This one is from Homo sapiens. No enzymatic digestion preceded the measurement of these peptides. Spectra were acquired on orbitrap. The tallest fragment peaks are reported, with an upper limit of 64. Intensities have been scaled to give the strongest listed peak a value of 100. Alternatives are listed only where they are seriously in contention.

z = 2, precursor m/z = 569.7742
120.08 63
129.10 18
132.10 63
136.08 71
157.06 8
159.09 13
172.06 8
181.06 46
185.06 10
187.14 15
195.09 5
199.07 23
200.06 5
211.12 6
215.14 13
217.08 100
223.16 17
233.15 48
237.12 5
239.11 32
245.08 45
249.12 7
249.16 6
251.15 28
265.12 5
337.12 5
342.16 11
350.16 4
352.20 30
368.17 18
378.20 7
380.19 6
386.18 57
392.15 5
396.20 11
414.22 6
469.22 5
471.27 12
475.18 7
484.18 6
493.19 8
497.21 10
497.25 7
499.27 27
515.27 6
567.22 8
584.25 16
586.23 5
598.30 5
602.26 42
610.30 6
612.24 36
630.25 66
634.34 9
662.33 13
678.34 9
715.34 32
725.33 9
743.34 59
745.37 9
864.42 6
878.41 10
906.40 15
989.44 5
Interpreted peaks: 217.08 a2 | 136.08 imm Y | 630.25 b5 | 132.10 y1 | 120.08 imm F | 743.34 b6 | 386.18 int. FTH | 233.15 y2 | 245.08 b2 | 602.26 a5 | 612.24 b5-H2O | 239.11 int. TH | 715.34 a6 | 352.20 int. THL | 251.15 int. HL | 499.27 int. FTHL | 368.17 int. FTH-H2O | 223.16 int. HL-CO | 906.40 b7 | 215.14 y2-H2O | 878.41 a7 | 725.33 b6-H2O | 493.19 b4 | 378.20 y3-H2O | 249.12 int. FT | 475.18 b4-H2O | 414.22 int. HLY | 515.27 int. THLY | 211.12 int. TH-CO | 237.12 int. YT-CO | 392.15 b3 | 989.44 b8-H2O | 265.12 int. YT
Suggested sequence: DEFTHLYTL 99%
Elemental formula: C53H75N11O17
Cleavages seen: 7 of 8
Source protein: Calreticulin (CALR, P27797)
Residues: 166-174
Protein's organism: Homo sapiens